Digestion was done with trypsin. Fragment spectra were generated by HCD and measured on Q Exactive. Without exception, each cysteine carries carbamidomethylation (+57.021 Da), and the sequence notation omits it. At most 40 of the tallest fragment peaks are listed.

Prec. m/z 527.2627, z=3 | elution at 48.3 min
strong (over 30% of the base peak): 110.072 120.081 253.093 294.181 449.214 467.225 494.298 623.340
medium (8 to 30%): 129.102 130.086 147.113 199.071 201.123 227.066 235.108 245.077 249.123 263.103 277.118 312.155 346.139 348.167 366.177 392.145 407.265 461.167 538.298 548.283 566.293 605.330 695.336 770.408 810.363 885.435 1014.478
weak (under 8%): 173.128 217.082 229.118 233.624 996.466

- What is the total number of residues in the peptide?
  13 amino acid residues.

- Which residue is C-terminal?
  K, that is, lysine.

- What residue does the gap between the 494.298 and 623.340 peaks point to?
  For a gap of 129.042, the match is glutamate (E), with residue mass 129.043.

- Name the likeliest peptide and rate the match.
  HDLTVEDFESIFK (firm)

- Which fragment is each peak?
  [(120.081, "imm F"), (449.214, "b(4)-H2O+"), (294.181, "y(2)+"), (467.225, "b(4)+"), (253.093, "b(2)+"), (494.298, "y(4)+"), (623.340, "y(5)+"), (110.072, "imm H"), (885.435, "y(7)+"), (566.293, "b(5)+"), (548.283, "b(5)-H2O+"), (366.177, "b(3)+"), (810.363, "b(7)+"), (235.108, "int(DF-CO)"), (147.113, "y(1)+"), (770.408, "y(6)+"), (129.102, "y(1)-H2O+"), (227.066, "int(ED-H2O)"), (605.330, "y(5)-H2O+"), (263.103, "int(DF)"), (130.086, "y(1)-NH3+"), (277.118, "int(FE)"), (201.123, "int(TV)"), (538.298, "a(5)+"), (1014.478, "y(8)+"), (199.071, "int(ES-H2O)"), (245.077, "int(ED)"), (407.265, "y(3)+"), (695.336, "b(6)+"), (392.145, "int(EDF)"), (249.123, "int(FE-CO)"), (173.128, "int(TV-CO)"), (217.082, "int(ES)"), (996.466, "y(8)-H2O+"), (229.118, "int(DL)")]

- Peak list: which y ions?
  y1, y2, y3, y4, y5, y6, y7 and y8.

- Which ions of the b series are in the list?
  b2, b3, b4, b5, b6 and b7.

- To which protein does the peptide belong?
  Ornithine carbamoyltransferase (Cthe_1869, A3DGL1, Acetivibrio thermocellus), residues 8 to 20.